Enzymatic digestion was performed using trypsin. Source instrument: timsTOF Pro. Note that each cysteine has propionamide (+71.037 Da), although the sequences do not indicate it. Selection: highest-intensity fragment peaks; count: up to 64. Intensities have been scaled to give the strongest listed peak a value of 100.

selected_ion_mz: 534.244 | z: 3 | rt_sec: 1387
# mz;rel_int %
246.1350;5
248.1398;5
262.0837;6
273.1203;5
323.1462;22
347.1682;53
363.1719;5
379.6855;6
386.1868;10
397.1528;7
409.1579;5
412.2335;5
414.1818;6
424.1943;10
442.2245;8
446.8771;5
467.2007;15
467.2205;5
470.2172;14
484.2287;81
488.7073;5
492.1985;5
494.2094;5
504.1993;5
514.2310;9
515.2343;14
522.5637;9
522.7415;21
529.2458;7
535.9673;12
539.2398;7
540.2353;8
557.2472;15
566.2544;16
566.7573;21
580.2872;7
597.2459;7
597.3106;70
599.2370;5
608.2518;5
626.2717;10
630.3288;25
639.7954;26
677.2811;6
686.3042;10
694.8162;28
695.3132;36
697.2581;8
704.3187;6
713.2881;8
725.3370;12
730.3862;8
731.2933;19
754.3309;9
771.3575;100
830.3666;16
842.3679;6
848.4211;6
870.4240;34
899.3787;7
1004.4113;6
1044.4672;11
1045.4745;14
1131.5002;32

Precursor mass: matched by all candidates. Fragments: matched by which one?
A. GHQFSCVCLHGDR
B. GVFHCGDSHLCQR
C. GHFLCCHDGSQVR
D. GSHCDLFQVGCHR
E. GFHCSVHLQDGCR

Choice A, GHQFSCVCLHGDR.

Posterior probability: 99%
Labelled peaks: y6 at 771.3575 | y4 at 484.2287 | y5 at 597.3106 | y3 at 347.1682 | y11-NH3 2+ at 695.3132 | y7 at 870.4240 | y9 at 1131.5002 | y11-H2O 2+ at 694.8162 | y10 2+ at 639.7954 | b3 at 323.1462 | y8 2+ at 522.7415 | y9 2+ M+1 at 566.7573 | b6 at 731.2933 | b7 at 830.3666 | y9 2+ at 566.2544 | y4-NH3 at 467.2007 | b5 at 557.2472 | b4 at 470.2172 | y8 M+1 at 1045.4745 | y12 3+ at 515.2343 | y8 at 1044.4672 | y6 2+ at 386.1868 | y8-NH3 2+ at 514.2310 | y6-NH3 at 754.3309 | b6-H2O at 713.2881 | b5-H2O at 539.2398 | y5-NH3 at 580.2872 | int. SC at 262.0837 | b8 at 1004.4113 | int. FSC at 409.1579 | y2-NH3 at 273.1203